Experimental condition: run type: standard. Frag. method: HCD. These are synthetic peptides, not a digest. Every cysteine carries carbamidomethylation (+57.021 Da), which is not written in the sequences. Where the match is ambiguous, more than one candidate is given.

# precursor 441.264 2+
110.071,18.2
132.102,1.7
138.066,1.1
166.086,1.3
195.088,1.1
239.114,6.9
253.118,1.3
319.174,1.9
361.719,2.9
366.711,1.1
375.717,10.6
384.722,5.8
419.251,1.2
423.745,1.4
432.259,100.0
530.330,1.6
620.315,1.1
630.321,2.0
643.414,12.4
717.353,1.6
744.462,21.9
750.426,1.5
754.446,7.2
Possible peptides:
1) HTIRELL [confident]
Modifications: none
Formula: C39H68N12O11
Theoretical neutral mass: 880.5131 Da
Order taken from the database: R4-E5
What each peak is: 110.071 (immonium H) | 132.102 (y1) | 239.114 (b2) | 319.174 (b5++) | 366.711 (b6-H2O++) | 375.717 (b6++) | 432.259 (precursor-H2O++) | 530.330 (y4) | 620.315 (b5-NH3) | 643.414 (y5) | 744.462 (y6) | 750.426 (b6)